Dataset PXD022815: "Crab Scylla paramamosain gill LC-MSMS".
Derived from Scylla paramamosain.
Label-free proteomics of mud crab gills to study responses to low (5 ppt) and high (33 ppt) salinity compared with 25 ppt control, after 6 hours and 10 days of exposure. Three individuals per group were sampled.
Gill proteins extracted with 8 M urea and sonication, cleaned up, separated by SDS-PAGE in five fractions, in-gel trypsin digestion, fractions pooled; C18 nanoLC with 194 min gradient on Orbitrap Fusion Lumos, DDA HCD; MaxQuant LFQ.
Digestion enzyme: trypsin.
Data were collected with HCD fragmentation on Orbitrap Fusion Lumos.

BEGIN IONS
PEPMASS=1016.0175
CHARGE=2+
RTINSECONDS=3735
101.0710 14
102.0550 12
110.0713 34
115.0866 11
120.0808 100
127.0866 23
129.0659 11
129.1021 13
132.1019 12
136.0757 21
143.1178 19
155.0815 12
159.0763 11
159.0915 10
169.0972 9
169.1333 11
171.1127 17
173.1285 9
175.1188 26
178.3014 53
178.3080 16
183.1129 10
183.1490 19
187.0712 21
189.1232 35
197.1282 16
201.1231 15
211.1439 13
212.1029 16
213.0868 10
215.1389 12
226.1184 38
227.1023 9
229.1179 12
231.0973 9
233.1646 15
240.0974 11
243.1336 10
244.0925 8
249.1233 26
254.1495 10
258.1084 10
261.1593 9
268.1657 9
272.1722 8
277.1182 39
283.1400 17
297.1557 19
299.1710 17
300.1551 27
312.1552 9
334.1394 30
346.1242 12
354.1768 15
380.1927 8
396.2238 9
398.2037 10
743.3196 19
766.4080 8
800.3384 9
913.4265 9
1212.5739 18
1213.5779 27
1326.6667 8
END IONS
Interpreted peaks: 132.10 = y1 +L, 189.12 = y2 +G, 171.11 = b2 +IG, 300.16 = b3 +E, 766.41 = b8, 1212.57 = b12, 299.17 = y4-H2O, 143.12 = a2, 240.10 = internal EGA-H2O, 258.11 = internal EGA, 268.17 = internal LGP, 283.14 = internal GPQ, 297.16 = internal PQA, 334.14 = internal FEG, 346.12 = internal TED, 354.18 = internal GPQA, 396.22 = internal LGPQ, 398.20 = internal PQAT, 101.07 = Q immonium, 102.06 = E immonium, 120.08 = F immonium
Call: IGELGPQATTEDIIFEGAGL, 80%